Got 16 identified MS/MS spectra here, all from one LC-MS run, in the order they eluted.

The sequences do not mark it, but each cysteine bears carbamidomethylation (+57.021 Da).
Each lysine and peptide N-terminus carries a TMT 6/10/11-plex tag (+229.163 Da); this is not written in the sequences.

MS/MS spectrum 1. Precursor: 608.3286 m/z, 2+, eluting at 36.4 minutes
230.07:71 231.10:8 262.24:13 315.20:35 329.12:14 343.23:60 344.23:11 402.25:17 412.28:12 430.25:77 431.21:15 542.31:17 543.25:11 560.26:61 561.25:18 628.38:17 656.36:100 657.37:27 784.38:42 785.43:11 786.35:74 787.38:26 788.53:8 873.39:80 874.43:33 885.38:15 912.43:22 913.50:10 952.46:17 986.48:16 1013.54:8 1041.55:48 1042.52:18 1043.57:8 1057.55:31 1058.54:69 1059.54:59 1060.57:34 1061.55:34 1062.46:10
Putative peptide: LSPEQQER
Estimated confidence: 99%
Elemental formula: C48[13C]4H87N14[15N]O18; Monoisotopic mass: 1214.6458 Da; Bonds covered: 6 of 7; Protein match: Malate dehydrogenase (PECAL_4P06640, A0A8J2WZ72); Location: 404-411; Neutral mass: 1214.643 Da; Order not fixed by the main ion series: P3-E4
Interpreted peaks:
315.20 a1
343.23 b1
402.25 a2
412.28 b2-H2O
430.25 b2
431.21 b2 isotope
542.31 y4-H2O
560.26 y4
561.25 y4 isotope
628.38 a4
656.36 b4
657.37 b4 isotope
784.38 b5
785.43 b5 isotope
786.35 y6
787.38 y6 isotope
873.39 y7
874.43 y7 isotope
912.43 b6
913.50 b6 isotope
1013.54 a7
1041.55 b7
1042.52 b7 isotope

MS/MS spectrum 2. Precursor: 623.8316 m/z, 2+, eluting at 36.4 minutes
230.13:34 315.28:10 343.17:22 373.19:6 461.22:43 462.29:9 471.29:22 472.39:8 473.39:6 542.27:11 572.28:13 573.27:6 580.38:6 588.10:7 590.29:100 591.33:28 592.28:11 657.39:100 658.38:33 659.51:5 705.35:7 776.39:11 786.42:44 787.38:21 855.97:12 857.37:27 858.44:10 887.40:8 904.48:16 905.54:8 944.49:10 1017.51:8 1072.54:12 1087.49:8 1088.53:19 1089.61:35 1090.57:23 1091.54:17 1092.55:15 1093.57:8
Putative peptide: LQADEASQR
Estimated confidence: 99%
Elemental formula: C48[13C]4H88N15[15N]O19; Monoisotopic mass: 1245.6516 Da; Bonds covered: 8 of 8; Protein match: PH domain-containing protein (PECAL_2P24910, A0A8J2WX48); Location: 1239-1247; Neutral mass: 1245.649 Da; Order not fixed by the main ion series: none
Interpreted peaks:
315.28 a1
343.17 b1
373.19 y3-NH3
461.22 y4
462.29 y4 isotope
471.29 b2
472.39 b2 isotope
542.27 b3
572.28 y5-H2O
590.29 y5
591.33 y5 isotope
657.39 b4
658.38 b4 isotope
705.35 y6
776.39 y7
786.42 b5
787.38 b5 isotope
857.37 b6
858.44 b6 isotope
887.40 y8-NH3
904.48 y8
905.54 y8 isotope
944.49 b7
1072.54 b8

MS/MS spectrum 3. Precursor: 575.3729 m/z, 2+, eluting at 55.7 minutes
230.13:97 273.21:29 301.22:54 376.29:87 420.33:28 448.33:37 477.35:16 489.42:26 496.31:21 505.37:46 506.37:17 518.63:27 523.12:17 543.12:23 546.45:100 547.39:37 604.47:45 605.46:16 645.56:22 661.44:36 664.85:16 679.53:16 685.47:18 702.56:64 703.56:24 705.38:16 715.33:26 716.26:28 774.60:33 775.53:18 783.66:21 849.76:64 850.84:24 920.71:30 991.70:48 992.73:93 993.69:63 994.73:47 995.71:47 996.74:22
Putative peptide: AFGVGIK
Estimated confidence: 99%
Elemental formula: C49[13C]8H94N10[15N]2O12; Monoisotopic mass: 1148.7323 Da; Bonds covered: 6 of 6; Protein match: enoyl-CoA hydratase (PECAL_3P01860, A0A8J2SHD3); Location: 507-513; Neutral mass: 1148.731 Da; Order not fixed by the main ion series: none
Interpreted peaks:
273.21 a1
301.22 b1
376.29 y1
420.33 a2
448.33 b2
477.35 a3
489.42 y2
505.37 b3
506.37 b3 isotope
546.45 y3
547.39 y3 isotope
604.47 b4
605.46 b4 isotope
645.56 y4
661.44 b5
685.47 y5-NH3
702.56 y5
703.56 y5 isotope
774.60 b6
775.53 b6 isotope
849.76 y6
850.84 y6 isotope

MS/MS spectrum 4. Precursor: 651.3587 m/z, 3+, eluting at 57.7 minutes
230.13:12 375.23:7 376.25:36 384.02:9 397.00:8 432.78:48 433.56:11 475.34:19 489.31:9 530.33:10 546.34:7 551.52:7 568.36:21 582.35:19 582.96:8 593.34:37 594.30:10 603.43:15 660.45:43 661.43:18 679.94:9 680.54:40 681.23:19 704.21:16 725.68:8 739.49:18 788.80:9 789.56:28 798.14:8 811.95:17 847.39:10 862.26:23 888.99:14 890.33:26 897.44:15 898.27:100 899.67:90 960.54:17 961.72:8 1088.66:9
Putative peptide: TFDRDLWEGGAVK
Estimated confidence: 99%
Elemental formula: C83[13C]8H140N20[15N]2O25; Monoisotopic mass: 1951.0569 Da; Bonds covered: 10 of 12; Protein match: Thioredoxin domain-containing protein (PECAL_1P21310, A0A8J2WXM7); Location: 312-324; Neutral mass: 1951.054 Da; Order not fixed by the main ion series: T1-D3
Interpreted peaks:
375.23 b4^2
376.25 y1
432.78 b5^2
475.34 y2
489.31 b6^2
546.34 y3
582.35 b7^2
593.34 b3
594.30 b3 isotope
603.43 y4
660.45 y5
661.43 y5 isotope
680.54 y10^2
704.21 b10^2
739.49 b11^2
788.80 b12^2
789.56 y6
847.39 b5-NH3
960.54 b6-NH3
961.72 b6-NH3 isotope
1088.66 y8

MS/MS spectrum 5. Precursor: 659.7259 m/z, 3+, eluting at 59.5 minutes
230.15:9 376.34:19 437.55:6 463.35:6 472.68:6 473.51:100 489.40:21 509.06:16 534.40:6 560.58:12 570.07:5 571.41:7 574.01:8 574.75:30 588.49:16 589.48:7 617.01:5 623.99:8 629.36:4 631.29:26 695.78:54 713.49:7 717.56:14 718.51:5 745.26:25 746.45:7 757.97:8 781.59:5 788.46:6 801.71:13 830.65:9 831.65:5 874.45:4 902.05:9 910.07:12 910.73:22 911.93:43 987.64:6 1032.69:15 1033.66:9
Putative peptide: GEKGDAMLEVLK
Estimated confidence: 99%
Elemental formula: C79[13C]12H156N17[15N]3O25S; Monoisotopic mass: 1976.1585 Da; Bonds covered: 8 of 11; Protein match: 26S proteasome non-ATPase regulatory subunit 2 homolog (PECAL_6P09470, A0A8J2SXA7); Location: 582-593; Neutral mass: 1976.156 Da; Order not fixed by the main ion series: G1-E2, K3-D5
Interpreted peaks:
376.34 y1
473.51 b5^2
489.40 y2
509.06 b6^2
571.41 y3-NH3
574.75 y8^2 or b7^2
588.49 y3
589.48 y3 isotope
631.29 b8^2
695.78 b9^2
717.56 y4
718.51 y4 isotope
745.26 b10^2
781.59 y10^2
801.71 b11^2
830.65 y5
831.65 y5 isotope
1032.69 y7
1033.66 y7 isotope

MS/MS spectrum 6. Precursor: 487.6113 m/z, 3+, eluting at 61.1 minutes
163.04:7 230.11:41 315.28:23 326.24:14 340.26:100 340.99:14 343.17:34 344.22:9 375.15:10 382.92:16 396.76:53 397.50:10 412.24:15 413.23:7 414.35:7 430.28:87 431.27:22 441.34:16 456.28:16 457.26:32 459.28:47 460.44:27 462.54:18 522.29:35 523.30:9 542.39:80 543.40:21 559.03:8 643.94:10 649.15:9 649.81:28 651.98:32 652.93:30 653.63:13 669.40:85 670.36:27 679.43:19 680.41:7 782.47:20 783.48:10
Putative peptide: ALQHLFFAER
Estimated confidence: 99%
Elemental formula: C66[13C]4H106N17[15N]O16; Monoisotopic mass: 1459.8139 Da; Bonds covered: 7 of 9; Protein match: Enoyl-CoA hydratase (PECAL_4P19550, A0A8J2SUR2); Location: 259-268; Neutral mass: 1459.812 Da; Order not fixed by the main ion series: A1-L2, A8-E9
Interpreted peaks:
326.24 y5-H2O^2
340.26 b4^2
375.15 y3
382.92 y6-H2O^2
396.76 b5^2
414.35 b2
522.29 y4
523.30 y4 isotope
542.39 b3
543.40 b3 isotope
643.94 b9^2
669.40 y5
670.36 y5 isotope
679.43 b4
680.41 b4 isotope
782.47 y6
783.48 y6 isotope

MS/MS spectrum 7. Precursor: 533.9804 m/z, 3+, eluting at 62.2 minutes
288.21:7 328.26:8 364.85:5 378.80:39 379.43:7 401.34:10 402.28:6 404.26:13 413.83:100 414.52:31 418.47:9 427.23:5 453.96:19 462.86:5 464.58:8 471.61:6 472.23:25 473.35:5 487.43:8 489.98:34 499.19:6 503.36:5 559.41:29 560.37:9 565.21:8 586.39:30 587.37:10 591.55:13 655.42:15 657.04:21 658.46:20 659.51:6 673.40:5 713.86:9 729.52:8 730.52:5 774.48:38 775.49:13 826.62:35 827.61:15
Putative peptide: DGLASTPAVSALIR
Estimated confidence: 99%
Elemental formula: C67[13C]4H123N18[15N]O22; Monoisotopic mass: 1598.9195 Da; Bonds covered: 10 of 13; Protein match: UTP--glucose-1-phosphate uridylyltransferase (PECAL_5P06530, A0A8J2STQ1); Location: 562-575; Neutral mass: 1598.919 Da; Order not fixed by the main ion series: D1-G2, L3-A4, S10-A11
Interpreted peaks:
288.21 y2
401.34 y3
402.28 b2
413.83 y8^2
427.23 b7-H2O^2
462.86 b8-H2O^2
464.58 y9^2
472.23 y4 or b8^2
487.43 a3
559.41 y5
560.37 y5 isotope
586.39 b4
587.37 b4 isotope
591.55 b11-H2O^2 or y12-NH3^2
655.42 b5-H2O
657.04 b12^2
658.46 y6
659.51 y6 isotope
673.40 b5
713.86 b13^2
729.52 y7
730.52 y7 isotope
774.48 b6
775.49 b6 isotope
826.62 y8
827.61 y8 isotope

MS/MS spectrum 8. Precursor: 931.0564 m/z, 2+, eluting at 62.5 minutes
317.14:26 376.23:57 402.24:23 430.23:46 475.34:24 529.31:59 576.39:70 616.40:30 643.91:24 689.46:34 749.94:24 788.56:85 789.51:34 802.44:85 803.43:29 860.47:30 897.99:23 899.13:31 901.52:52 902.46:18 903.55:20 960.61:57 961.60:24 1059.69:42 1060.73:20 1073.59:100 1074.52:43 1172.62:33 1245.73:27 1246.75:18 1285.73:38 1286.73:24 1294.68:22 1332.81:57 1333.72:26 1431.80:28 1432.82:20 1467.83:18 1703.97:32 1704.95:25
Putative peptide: SIVSGEVGDVITVK
Estimated confidence: 99%
Elemental formula: C77[13C]8H147N17[15N]2O26; Monoisotopic mass: 1860.0974 Da; Bonds covered: 12 of 13; Protein match: Gfo/Idh/MocA-like oxidoreductase N-terminal domain-containing protein (PECAL_4P16370, A0A8J2SP02); Location: 173-186; Neutral mass: 1860.098 Da; Order not fixed by the main ion series: G5-E6
Interpreted peaks:
317.14 b1
376.23 y1
402.24 a2
430.23 b2
475.34 y2
529.31 b3
576.39 y3
616.40 b4
689.46 y4
788.56 y5
789.51 y5 isotope
802.44 b6
803.43 b6 isotope
901.52 b7
902.46 b7 isotope
903.55 y6
960.61 y7
961.60 y7 isotope
1059.69 y8
1060.73 y8 isotope
1073.59 b9
1074.52 b9 isotope
1172.62 b10
1245.73 y10
1246.75 y10 isotope
1285.73 b11
1286.73 b11 isotope
1332.81 y11
1333.72 y11 isotope
1431.80 y12
1432.82 y12 isotope
1467.83 b13-H2O

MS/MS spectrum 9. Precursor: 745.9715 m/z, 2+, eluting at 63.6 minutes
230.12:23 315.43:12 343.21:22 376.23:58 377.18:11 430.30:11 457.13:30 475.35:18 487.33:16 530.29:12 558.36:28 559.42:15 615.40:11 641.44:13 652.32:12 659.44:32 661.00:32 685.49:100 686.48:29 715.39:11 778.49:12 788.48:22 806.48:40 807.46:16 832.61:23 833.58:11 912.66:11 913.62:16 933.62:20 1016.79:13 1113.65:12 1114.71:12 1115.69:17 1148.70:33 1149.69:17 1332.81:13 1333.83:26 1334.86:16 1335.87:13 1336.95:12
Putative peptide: ISGATFPLVK
Estimated confidence: 99%
Elemental formula: C65[13C]8H121N13[15N]2O17; Monoisotopic mass: 1489.9274 Da; Bonds covered: 8 of 9; Protein match: Uncharacterized protein (PECAL_2P26630, A0A8J2SLY5); Location: 71-80; Neutral mass: 1489.928 Da; Order not fixed by the main ion series: P7-L8
Interpreted peaks:
343.21 b1
376.23 y1
377.18 y1 isotope
430.30 b2
475.35 y2
487.33 b3
530.29 a4
558.36 b4
641.44 b5-H2O
659.44 b5
685.49 y4
686.48 y4 isotope
778.49 a6
788.48 b6-H2O
806.48 b6
807.46 b6 isotope
832.61 y5
833.58 y5 isotope
933.62 y6
1115.69 b9
1148.70 y9
1149.69 y9 isotope

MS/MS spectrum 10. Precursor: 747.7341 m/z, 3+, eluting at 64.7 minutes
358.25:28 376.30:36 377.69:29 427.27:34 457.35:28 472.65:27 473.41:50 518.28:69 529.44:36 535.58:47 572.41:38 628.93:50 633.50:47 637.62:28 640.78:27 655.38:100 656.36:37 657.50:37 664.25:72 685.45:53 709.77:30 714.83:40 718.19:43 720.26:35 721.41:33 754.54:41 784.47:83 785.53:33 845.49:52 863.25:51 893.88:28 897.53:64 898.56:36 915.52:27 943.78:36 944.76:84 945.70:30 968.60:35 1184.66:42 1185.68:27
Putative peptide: AIGTLCVIDTAIEHGGTGAR
Estimated confidence: 99%
Elemental formula: C92[13C]4H162N27[15N]O31S; Monoisotopic mass: 2240.1786 Da; Bonds covered: 10 of 19; Protein match: Histidine kinase (PECAL_1P21710, A0A8J2SC47); Location: 136-155; Neutral mass: 2240.180 Da; Order not fixed by the main ion series: A1-T4, V7-I8, G15-R20
Interpreted peaks:
518.28 y6
535.58 y11^2
572.41 b4
637.62 b10^2
640.78 y13-NH3^2 or y13-H2O^2
655.38 y7
656.36 y7 isotope
685.45 b5
784.47 y8
785.53 y8 isotope
845.49 b6
897.53 y9
898.56 y9 isotope
968.60 y10
1184.66 y12
1185.68 y12 isotope

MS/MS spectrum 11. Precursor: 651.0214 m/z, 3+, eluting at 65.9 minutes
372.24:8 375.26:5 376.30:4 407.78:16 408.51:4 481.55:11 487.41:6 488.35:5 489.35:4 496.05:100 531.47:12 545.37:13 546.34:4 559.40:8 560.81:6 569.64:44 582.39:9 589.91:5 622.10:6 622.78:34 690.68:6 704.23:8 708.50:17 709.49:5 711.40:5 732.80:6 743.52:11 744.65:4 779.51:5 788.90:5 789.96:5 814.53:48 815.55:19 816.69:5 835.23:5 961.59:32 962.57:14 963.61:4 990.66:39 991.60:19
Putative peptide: AEEALAFPNAYGLTVR
Estimated confidence: 99%
Elemental formula: C86[13C]4H140N21[15N]O26; Monoisotopic mass: 1950.0414 Da; Bonds covered: 8 of 15; Neutral mass: 1950.042 Da; Order not fixed by the main ion series: A1-E3, A4-L5, P8-N9, G12-L13, T14-R16
Interpreted peaks:
375.26 y3
407.78 b6^2
481.55 b7^2
496.05 y9^2
531.47 a3
545.37 y5
546.34 y5 isotope
559.40 b3
569.64 y10^2
622.78 b10^2
704.23 b11^2
708.50 y6
709.49 y6 isotope
743.52 b5
744.65 b5 isotope
779.51 y7
788.90 b13^2
814.53 b6
815.55 b6 isotope
961.59 b7
962.57 b7 isotope
990.66 y9
991.60 y9 isotope

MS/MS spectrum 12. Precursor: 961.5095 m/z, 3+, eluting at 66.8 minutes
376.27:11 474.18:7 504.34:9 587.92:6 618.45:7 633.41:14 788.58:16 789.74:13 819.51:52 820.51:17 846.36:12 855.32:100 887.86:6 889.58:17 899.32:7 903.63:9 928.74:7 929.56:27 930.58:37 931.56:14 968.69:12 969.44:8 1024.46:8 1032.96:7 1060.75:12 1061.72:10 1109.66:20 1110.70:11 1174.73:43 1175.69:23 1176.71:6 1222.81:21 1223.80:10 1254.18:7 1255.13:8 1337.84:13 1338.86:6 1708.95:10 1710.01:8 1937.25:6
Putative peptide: SSLTGLTGYLDSGNINIQGEEQK
Estimated confidence: 99%
Elemental formula: C118[13C]8H206N30[15N]2O44; Monoisotopic mass: 2881.5075 Da; Bonds covered: 13 of 22; Protein match: fructose-bisphosphatase (PECAL_4P25690, A0A8J2SR33); Location: 131-153; Neutral mass: 2881.507 Da; Order not fixed by the main ion series: S1-T4, G5-L6, G8-Y9, S12-I15, G19-E20
Interpreted peaks:
376.27 y1 or a2
504.34 y2
587.92 y8^2
618.45 b4
633.41 y3
788.58 b6
819.51 y5
820.51 y5 isotope
855.32 b15^2
887.86 y14^2
889.58 b7
929.56 y6-H2O
930.58 y6-NH3
931.56 y6-NH3 isotope
968.69 b17^2
1032.96 b18^2
1060.75 y7
1061.72 y7 isotope
1109.66 b9
1110.70 b9 isotope
1174.73 y8
1175.69 y8 isotope
1222.81 b10
1223.80 b10 isotope
1254.18 b22^2
1337.84 b11
1338.86 b11 isotope
1708.95 b15
1710.01 b15 isotope

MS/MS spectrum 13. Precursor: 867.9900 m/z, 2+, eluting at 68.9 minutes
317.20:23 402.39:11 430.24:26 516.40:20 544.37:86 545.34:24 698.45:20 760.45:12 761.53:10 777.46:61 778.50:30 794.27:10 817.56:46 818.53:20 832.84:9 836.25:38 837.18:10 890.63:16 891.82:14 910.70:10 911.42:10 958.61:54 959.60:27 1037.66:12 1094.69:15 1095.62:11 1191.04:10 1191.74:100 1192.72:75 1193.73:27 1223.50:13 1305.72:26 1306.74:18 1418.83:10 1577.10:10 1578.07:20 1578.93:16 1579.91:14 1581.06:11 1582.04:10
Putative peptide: SLNPGFIPTSGLFR
Estimated confidence: 99%
Elemental formula: C78[13C]4H128N19[15N]O21; Monoisotopic mass: 1733.9667 Da; Bonds covered: 7 of 13; Neutral mass: 1733.965 Da; Order not fixed by the main ion series: P8-R14
Interpreted peaks:
317.20 b1
402.39 a2
430.24 b2
516.40 a3
544.37 b3
545.34 b3 isotope
698.45 b5
760.45 y7-NH3
777.46 y7
778.50 y7 isotope
817.56 a6
890.63 y8
958.61 b7
959.60 b7 isotope
1037.66 y9
1094.69 y10
1095.62 y10 isotope
1191.74 y11
1192.72 y11 isotope
1305.72 y12
1306.74 y12 isotope
1418.83 y13

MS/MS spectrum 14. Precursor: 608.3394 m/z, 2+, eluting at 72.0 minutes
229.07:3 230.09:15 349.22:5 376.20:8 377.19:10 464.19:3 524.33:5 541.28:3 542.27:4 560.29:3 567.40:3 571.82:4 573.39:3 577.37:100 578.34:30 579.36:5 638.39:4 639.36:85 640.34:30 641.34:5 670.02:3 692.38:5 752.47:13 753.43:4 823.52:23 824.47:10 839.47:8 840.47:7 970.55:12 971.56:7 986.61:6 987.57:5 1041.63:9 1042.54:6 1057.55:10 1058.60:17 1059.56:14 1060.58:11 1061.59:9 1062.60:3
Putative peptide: FFDLAFAR
Estimated confidence: 99%
Elemental formula: C57[13C]4H87N12[15N]O13; Monoisotopic mass: 1214.6651 Da; Bonds covered: 7 of 7; Protein match: Uncharacterized protein (PCAL00307_LOCUS4211, A0A7S3ZNE4); Location: 298-305; Neutral mass: 1214.664 Da; Order not fixed by the main ion series: none
Interpreted peaks:
229.07 y2-NH3
349.22 a1
376.20 y3-NH3
377.19 b1
464.19 y4
524.33 b2
560.29 y5-NH3
577.37 y5
578.34 y5 isotope
639.36 b3
640.34 b3 isotope
692.38 y6
752.47 b4
753.43 b4 isotope
823.52 b5
824.47 b5 isotope
839.47 y7
970.55 b6
971.56 b6 isotope
1041.63 b7
1042.54 b7 isotope

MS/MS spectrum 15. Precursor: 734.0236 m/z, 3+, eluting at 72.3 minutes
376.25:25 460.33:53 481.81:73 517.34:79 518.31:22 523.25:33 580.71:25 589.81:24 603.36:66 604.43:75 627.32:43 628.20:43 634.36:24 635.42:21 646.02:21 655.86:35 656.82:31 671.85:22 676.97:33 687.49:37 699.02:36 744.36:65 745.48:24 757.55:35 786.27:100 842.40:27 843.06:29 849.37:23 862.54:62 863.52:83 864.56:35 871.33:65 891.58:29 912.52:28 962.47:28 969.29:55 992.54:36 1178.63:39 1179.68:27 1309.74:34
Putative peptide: GCTADDITDMFGGLGTIAR
Estimated confidence: 90%
Elemental formula: C89[13C]4H151N24[15N]O32S2; Monoisotopic mass: 2199.0503 Da; Bonds covered: 9 of 18; Neutral mass: 2199.049 Da; Order not fixed by the main ion series: G1-D6, T8-D9, T16-R19
Interpreted peaks:
460.33 y4
517.34 y5
518.31 y5 isotope
580.71 b9-H2O^2
589.81 b9^2
687.49 y7
744.36 y8
745.48 y8 isotope
757.55 b12^2
786.27 b13^2
842.40 b14^2
849.37 b6
871.33 b15^2
891.58 y9
912.52 b16-H2O^2
962.47 b7
1178.63 b9
1179.68 b9 isotope
1309.74 b10

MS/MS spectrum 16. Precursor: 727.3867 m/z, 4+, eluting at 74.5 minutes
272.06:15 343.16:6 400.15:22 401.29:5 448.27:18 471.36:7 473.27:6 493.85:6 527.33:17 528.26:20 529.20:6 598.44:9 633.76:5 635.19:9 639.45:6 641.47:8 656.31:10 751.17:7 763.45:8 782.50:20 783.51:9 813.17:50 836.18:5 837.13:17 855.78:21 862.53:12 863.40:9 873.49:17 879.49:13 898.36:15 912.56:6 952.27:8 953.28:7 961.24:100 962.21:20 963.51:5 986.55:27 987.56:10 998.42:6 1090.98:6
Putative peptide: ALIADCLPEIEAVVAEANAAQGAGAPR
Estimated confidence: 90%
Elemental formula: C122[13C]4H209N34[15N]O41S; Monoisotopic mass: 2905.5170 Da; Bonds covered: 14 of 26; Protein match: Homoserine dehydrogenase (PECAL_3P28860, A0A8J2WYN7); Location: 165-191; Neutral mass: 2905.518 Da; Order not fixed by the main ion series: A1-I3, D5-C6, P8-A12, E16-A20, P26-R27
Interpreted peaks:
272.06 y2
343.16 y3
400.15 y4
401.29 y4 isotope
471.36 y5
493.85 b7^2
527.33 b3
528.26 y6
529.20 y6 isotope
598.44 b4
656.31 y7
763.45 b12^2
782.50 y17-H2O^2
813.17 b13^2
862.53 b14^2
873.49 b6
898.36 b15^2
961.24 y20^2
986.55 b7
987.56 b7 isotope

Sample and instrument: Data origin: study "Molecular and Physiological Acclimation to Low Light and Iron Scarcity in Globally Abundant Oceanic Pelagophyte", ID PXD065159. In terms of species, the sample is from Pelagomonas calceolata. Sample details: strain: CCMP1756; material: cells; medium: Aquil synthetic seawater; mixed conditions: iron replete, deplete and resupply at high and low light, day and night, plus pooled reference; fraction: 10. Cleaved with trypsin. Peptides were fragmented with CID and the spectra were recorded on LTQ Orbitrap Velos. The fragment scans are low resolution (about ±0.5 m/z).